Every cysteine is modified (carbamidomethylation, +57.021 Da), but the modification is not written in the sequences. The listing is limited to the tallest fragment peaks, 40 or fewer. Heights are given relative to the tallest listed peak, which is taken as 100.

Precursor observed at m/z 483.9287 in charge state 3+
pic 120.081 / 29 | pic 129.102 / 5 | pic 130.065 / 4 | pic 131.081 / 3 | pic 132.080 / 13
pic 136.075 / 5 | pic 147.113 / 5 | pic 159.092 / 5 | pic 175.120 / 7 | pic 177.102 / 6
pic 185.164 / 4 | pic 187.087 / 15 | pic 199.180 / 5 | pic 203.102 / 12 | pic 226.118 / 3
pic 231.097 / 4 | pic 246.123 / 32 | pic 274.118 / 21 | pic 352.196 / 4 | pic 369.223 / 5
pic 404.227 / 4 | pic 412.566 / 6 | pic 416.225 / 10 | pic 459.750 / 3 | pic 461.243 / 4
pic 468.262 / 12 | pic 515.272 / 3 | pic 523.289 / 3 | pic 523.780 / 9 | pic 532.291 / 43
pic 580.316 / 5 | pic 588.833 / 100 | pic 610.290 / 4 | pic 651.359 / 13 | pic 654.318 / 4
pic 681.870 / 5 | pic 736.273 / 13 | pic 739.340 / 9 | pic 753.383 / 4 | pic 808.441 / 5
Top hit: SWLQQRPGQPPR, probability 0.99
Theoretical neutral mass: 1448.7637 Da; Precursor mass error: +0.4 ppm; Share of listed intensity explained: 61%; Observed mass: 1448.764 Da; Stretches of unproven order: P7-Q9
Peak labels: 588.833 y10++ | 532.291 y9++ | 246.123 a2 | 274.118 b2 | 651.359 y6 | 468.262 y8++ | 523.780 y9-NH3++ | 175.120 y1 | 369.223 y3 | 159.092 imm. W | 580.316 y10-NH3++ | 681.870 y11++ | 404.227 y7++ | 352.196 y3-NH3 | 226.118 internal QP | 459.750 y8-NH3++

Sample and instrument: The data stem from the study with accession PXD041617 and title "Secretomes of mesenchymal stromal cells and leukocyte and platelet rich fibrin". In terms of species, the sample is from Homo sapiens. Conditions of this sample: material: L-PRF conditioned medium; extract: conditioned medium, 3 kDa ultrafiltration. The digesting enzyme was trypsin. Spectra were recorded on LTQ Orbitrap Elite using HCD fragmentation.